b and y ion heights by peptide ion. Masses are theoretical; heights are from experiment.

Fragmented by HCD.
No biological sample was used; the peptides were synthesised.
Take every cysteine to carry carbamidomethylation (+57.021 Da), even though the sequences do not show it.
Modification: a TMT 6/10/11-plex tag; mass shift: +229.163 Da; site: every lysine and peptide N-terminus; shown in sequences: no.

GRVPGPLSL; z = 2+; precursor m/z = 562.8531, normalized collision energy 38
132.102	33	y1
219.134	72	y2
348.721	58	b5^2
397.248	81	b6^2
429.271	31	y4
443.293	56	b2
453.790	86	b7^2
497.306	100	b8^2
542.361	31	b3
583.345	69	y6
682.413	8	y7
696.435	28	b5
906.572	25	b7

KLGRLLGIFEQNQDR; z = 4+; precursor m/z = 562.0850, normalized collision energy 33
175.119	67	y1
486.330	67	b9^3
529.345	100	b10^3
532.247	67	y4
572.031	67	b11^3
655.458	67	b8^2
660.306	67	y5
691.074	33	b14^3

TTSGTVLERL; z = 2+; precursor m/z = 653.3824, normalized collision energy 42
132.102	7	y1
288.203	52	y2
331.218	38	b1
417.246	10	y3
432.266	17	b2
519.298	10	b3
530.330	6	y4
576.319	30	b4
587.835	18	b9^2
629.398	4	y5
677.367	100	b5
776.435	73	b6
874.499	10	y8
889.519	23	b7
975.547	20	y9
1018.562	12	b8

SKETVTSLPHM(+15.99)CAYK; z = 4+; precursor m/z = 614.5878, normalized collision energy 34
337.734	2	b2^2
376.276	31	y1
385.707	2	y4^2
402.255	7	b3^2
452.779	8	b4^2
459.225	7	y5^2
502.313	9	b5^2
513.636	42	b10^3
527.754	4	y6^2
539.339	34	y2
552.837	11	b6^2
562.648	16	b11^3
576.281	15	y7^2
596.353	84	b7^2
610.376	34	y3
615.992	11	b12^3
639.671	5	b13^3
652.895	100	b8^2
701.421	7	b9^2
769.951	11	b10^2
770.407	44	y4
843.468	8	b11^2
917.442	6	y5